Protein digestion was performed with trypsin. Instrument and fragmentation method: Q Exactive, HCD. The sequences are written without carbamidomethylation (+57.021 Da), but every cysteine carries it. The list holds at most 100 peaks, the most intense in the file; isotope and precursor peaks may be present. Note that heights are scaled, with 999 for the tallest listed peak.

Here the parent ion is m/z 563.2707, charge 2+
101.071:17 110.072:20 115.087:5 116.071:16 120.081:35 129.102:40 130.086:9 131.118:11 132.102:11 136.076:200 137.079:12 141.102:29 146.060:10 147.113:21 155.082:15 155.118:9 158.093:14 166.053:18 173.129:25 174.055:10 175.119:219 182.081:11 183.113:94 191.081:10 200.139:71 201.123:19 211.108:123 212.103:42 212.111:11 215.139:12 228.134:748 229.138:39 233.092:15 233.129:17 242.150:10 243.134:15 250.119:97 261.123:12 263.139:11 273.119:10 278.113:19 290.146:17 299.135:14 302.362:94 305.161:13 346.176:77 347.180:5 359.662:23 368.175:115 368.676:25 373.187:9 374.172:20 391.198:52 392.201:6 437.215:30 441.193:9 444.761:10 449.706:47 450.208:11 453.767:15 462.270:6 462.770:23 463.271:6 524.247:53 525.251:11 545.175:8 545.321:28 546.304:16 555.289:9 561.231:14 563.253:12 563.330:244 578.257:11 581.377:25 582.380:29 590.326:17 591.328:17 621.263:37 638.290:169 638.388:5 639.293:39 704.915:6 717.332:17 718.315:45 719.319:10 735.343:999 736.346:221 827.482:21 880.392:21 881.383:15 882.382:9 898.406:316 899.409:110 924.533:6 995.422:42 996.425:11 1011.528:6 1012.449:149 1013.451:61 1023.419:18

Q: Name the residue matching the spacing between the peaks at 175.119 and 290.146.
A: The gap is 115.027, which matches aspartate (D), residue mass 115.027.

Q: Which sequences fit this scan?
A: {"INYPNSFDR": "99%"}

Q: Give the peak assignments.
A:
- 120.081: immonium F
- 136.076: immonium Y
- 137.079: immonium Y+i
- 158.093: y1-NH3
- 175.119: y1
- 200.139: a2
- 211.108: b2-NH3
- 212.103: int(PN)
- 212.111: b2-NH3+i
- 228.134: b2
- 229.138: b2+i
- 233.129: int(YP-CO)
- 250.119: int(NY-CO)
- 261.123: int(YP)
- 273.119: y2-NH3
- 278.113: int(NY)
- 290.146: y2
- 299.135: int(PNS)
- 359.662: y6-NH3²⁺
- 368.175: y6²⁺
- 368.676: y6²⁺+i
- 373.187: b3-H2O
- 374.172: b3-NH3
- 391.198: b3
- 392.201: b3+i
- 437.215: y3
- 441.193: y7-NH3²⁺
- 449.706: y7²⁺
- 450.208: y7²⁺+i
- 524.247: y4
- 525.251: y4+i
- 561.231: int(PNSFD)
- 621.263: y5-NH3
- 638.290: y5
- 639.293: y5+i
- 717.332: y6-H2O
- 718.315: y6-NH3
- 719.319: y6-NH3+i
- 735.343: y6
- 736.346: y6+i
- 880.392: y7-H2O
- 881.383: y7-NH3
- 882.382: y7-NH3+i
- 898.406: y7
- 899.409: y7+i
- 995.422: y8-NH3
- 996.425: y8-NH3+i
- 1012.449: y8
- 1013.451: y8+i

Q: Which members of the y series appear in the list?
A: y1, y2, y3, y4, y5, y6, y7 and y8.

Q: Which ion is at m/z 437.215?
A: m/z 437.215 is identified as y3, representing the last 3 residues (FDR), charge 1+.